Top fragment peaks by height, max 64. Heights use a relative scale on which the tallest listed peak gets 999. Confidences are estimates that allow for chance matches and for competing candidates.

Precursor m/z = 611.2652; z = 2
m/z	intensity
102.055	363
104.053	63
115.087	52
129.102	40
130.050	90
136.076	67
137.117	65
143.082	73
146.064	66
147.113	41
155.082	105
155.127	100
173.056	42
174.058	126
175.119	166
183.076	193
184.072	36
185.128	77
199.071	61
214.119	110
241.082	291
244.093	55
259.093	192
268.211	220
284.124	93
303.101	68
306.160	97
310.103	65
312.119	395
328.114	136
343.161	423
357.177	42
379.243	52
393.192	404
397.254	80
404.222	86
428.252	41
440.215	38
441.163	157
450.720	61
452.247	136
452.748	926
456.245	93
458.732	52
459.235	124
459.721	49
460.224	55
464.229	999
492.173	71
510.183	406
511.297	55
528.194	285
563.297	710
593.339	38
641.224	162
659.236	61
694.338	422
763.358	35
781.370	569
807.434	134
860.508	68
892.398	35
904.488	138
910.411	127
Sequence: [-17.0265]-QAEESMVASMR (confidence 0.99)
Modified residues: cyclisation to pyroglutamate on the N-terminus
Calculated monoisotopic mass: 1220.5166 Da
Bonds covered: 9 of 10
Protein's organism: Homo sapiens
Precursor neutral mass: 1220.516 Da
Residues whose order the peaks leave open: Q1-A2
Peak labels:
102.055 E immonium
104.053 M immonium
155.082 a2
175.119 y1
183.076 b2
241.082 int(EE-H2O)
259.093 int(EE)
284.124 a3
306.160 y2
312.119 b3
393.192 y3
441.163 b4
464.229 y4
510.183 b5-H2O
528.194 b5
563.297 y5
641.224 b6-H2O
659.236 b6
694.338 y6
763.358 y7-H2O
781.370 y7
892.398 y8-H2O
910.411 y8

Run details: Species: Homo sapiens. The sample: material: cells; strain: 143B.TK- and its rho0 derivative (mixed); method: SILAC labelling, Q Exactive; silac mix: rho0 cells versus parental 143B.TK- cells. Proteolysis was carried out with trypsin. How were the ions fragmented? By HCD.